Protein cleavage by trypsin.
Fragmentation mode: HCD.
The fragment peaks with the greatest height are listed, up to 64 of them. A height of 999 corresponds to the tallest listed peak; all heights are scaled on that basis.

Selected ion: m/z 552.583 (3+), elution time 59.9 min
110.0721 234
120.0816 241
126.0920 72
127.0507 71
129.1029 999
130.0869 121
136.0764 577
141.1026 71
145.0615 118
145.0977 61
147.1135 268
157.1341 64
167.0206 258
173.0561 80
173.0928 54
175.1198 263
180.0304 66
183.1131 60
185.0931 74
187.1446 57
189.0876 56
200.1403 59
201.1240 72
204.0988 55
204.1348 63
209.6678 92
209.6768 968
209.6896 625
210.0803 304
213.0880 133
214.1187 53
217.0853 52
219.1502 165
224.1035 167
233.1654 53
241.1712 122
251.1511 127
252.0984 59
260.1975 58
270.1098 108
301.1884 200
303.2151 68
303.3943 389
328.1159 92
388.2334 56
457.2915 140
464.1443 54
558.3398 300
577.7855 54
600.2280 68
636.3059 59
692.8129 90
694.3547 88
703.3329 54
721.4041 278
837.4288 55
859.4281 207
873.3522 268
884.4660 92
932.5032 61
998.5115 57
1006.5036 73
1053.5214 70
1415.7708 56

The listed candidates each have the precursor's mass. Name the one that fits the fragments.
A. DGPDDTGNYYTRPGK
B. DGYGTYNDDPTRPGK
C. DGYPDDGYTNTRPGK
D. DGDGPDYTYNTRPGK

A fits best. For the b and y ions, the match counts are 11 for A, 6 for B, 6 for C and 6 for D.

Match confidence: confident, 99%
Peak assignments:
129.10 → y1-H2O+
136.08 → immonium Y
558.34 → y5+
721.40 → y6+
147.11 → y1+
301.19 → y3+
457.29 → y4+
130.09 → y1-NH3+
145.06 → a2+
270.11 → b3+
328.12 → internal-PDD
884.47 → y7+
173.06 → b2+
600.23 → internal-PDDTGN
204.13 → y2+
636.31 → y11++
252.10 → b3-H2O+
998.51 → y8+